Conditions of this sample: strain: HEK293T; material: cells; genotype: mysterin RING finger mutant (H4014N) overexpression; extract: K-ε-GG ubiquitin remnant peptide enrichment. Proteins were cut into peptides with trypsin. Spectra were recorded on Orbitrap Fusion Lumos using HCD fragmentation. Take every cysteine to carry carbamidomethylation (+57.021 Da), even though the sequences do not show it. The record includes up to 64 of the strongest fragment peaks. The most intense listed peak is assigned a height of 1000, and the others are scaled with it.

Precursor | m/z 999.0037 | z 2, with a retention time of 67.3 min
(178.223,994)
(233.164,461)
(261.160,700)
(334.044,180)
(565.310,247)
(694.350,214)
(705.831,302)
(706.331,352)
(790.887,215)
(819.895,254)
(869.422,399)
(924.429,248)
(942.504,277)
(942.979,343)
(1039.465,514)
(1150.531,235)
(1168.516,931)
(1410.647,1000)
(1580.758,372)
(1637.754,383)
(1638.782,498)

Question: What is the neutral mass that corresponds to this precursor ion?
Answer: The value is 1995.993 Da, the product of (m/z − 1.00728) and 2.

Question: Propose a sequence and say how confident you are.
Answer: IFVGGIK(+114.04)EDTEEYNLR [secure, 99%]

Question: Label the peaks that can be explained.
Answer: 1410.647: y10; 1168.516: y9; 261.160: b2; 1039.465: y8; 233.164: a2; 1637.754: y13; 1580.758: y12; 706.331: y10++ iso1; 705.831: y10++; 924.429: y7; 565.310: y4; 790.887: y12++; 694.350: y5